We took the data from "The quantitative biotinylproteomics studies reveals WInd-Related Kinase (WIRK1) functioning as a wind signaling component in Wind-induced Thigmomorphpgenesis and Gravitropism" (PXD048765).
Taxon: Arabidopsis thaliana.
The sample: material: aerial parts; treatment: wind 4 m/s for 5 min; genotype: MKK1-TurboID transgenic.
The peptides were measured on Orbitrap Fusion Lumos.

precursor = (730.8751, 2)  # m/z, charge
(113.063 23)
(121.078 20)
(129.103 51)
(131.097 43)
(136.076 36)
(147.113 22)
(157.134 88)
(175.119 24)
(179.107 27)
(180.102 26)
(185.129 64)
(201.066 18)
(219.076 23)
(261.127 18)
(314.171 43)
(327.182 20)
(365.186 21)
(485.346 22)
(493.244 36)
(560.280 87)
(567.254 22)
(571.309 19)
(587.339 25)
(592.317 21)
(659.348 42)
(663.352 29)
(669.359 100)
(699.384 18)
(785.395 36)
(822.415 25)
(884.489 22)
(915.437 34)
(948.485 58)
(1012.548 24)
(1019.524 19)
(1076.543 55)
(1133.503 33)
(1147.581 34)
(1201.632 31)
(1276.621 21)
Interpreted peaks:
m/z 129.103: y1-H2O
m/z 147.113: y1
m/z 157.134: a2
m/z 185.129: b2
m/z 314.171: b3
m/z 365.186: y3
m/z 493.244: y4
m/z 592.317: y5
m/z 663.352: y6
m/z 884.489: y9-CH4SO
m/z 948.485: y9
m/z 1012.548: y11-CH4SO
m/z 1019.524: y10
m/z 1076.543: y11
m/z 1147.581: y12
m/z 1276.621: y13
Assignment: AIEAGAGDLAVQAM(ox)K
Assignment confidence: 99%
Lower-ranked matches: nothing close
Calculated mass: 1459.7341 Da; Error: +1.1 ppm; Explained intensity: 44%; Neutral mass: 1459.736 Da